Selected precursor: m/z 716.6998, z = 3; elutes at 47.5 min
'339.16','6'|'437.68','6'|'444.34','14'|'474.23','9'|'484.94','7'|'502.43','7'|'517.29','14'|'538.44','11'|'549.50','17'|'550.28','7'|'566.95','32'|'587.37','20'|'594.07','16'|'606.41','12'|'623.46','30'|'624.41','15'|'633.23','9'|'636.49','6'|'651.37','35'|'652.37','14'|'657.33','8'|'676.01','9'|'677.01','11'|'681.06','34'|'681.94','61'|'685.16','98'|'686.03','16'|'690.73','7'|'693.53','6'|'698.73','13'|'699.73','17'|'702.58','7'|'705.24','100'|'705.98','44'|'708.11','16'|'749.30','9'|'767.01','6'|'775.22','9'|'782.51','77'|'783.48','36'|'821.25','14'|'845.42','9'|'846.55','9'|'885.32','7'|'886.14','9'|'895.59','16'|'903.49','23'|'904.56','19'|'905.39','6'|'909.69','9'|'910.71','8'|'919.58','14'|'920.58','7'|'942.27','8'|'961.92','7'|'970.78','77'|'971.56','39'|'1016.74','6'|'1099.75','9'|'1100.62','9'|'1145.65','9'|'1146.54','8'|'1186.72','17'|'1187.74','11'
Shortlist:
1. AHGLEASAHEELGETVGEIAK [99%]
Elemental formula: C91H146N26O34; Mass error: +13.1 ppm; Bonds covered: 11 of 20; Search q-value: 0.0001; Measured neutral mass: 2147.078 Da; Order taken from the database: A1-H2, L4-E5, A6-H9, E14-T15, G17-E18, I19-K21
Peak labels:
'339.16','6' [?]|'437.68','6' [b9^2]|'444.34','14' [?]|'474.23','9' [?]|'484.94','7' [?]|'502.43','7' [b10^2]|'517.29','14' [y5]|'538.44','11' [?]|'549.50','17' [?]|'550.28','7' [?]|'566.95','32' [b11^2]|'587.37','20' [?]|'594.07','16' [?]|'606.41','12' [?]|'623.46','30' [b12^2]|'624.41','15' [?]|'633.23','9' [?]|'636.49','6' [?]|'651.37','35' [?]|'652.37','14' [?]|'657.33','8' [?]|'676.01','9' [?]|'677.01','11' [?]|'681.06','34' [?]|'681.94','61' [?]|'685.16','98' [?]|'686.03','16' [?]|'690.73','7' [?]|'693.53','6' [?]|'698.73','13' [?]|'699.73','17' [?]|'702.58','7' [?]|'705.24','100' [?]|'705.98','44' [?]|'708.11','16' [?]|'749.30','9' [?]|'767.01','6' [b15^2]|'775.22','9' [?]|'782.51','77' [?]|'783.48','36' [?]|'821.25','14' [y16^2]|'845.42','9' [?]|'846.55','9' [y8]|'885.32','7' [?]|'886.14','9' [?]|'895.59','16' [?]|'903.49','23' [y9]|'904.56','19' [?]|'905.39','6' [?]|'909.69','9' [b18^2]|'910.71','8' [?]|'919.58','14' [?]|'920.58','7' [?]|'942.27','8' [y18^2]|'961.92','7' [?]|'970.78','77' [y19^2]|'971.56','39' [?]|'1016.74','6' [y10]|'1099.75','9' [?]|'1100.62','9' [?]|'1145.65','9' [y11]|'1146.54','8' [y11+i]|'1186.72','17' [?]|'1187.74','11' [?]

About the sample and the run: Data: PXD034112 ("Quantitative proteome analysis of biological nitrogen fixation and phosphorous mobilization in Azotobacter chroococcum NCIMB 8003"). Recorded for this sample: organism: Azotobacter chroococcum; strain: NCIMB 8003; material: cells. Digestion: trypsin. Acquisition: CID on Orbitrap Fusion. Fragment tolerance: 0.5 m/z.